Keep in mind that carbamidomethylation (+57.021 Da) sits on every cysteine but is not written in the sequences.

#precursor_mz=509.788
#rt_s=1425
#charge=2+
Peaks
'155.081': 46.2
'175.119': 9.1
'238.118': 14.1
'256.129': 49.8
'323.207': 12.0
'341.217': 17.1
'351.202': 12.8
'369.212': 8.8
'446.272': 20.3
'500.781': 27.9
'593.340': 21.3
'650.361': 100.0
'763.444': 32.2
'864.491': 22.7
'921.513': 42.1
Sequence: PGTIGFATVR [very strong, 99%]
Modifications: none | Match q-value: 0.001
Peak identities: y1 (175.119), y4 (446.272), y5 (593.340), y6 (650.361), y7 (763.444), y8 (864.491), y9 (921.513), b2 (155.081), b3 (256.129), b4 (369.212), b3-H2O (238.118), b4-H2O (351.202), a4 (341.217), prec-H2O²⁺ (500.781)

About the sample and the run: Experimental condition: material: biological traces on historical clothing; extract: SDS-PAGE single band, trypsin digest. Peptides were produced with trypsin as the protease. Note that the instrument was Orbitrap Astral.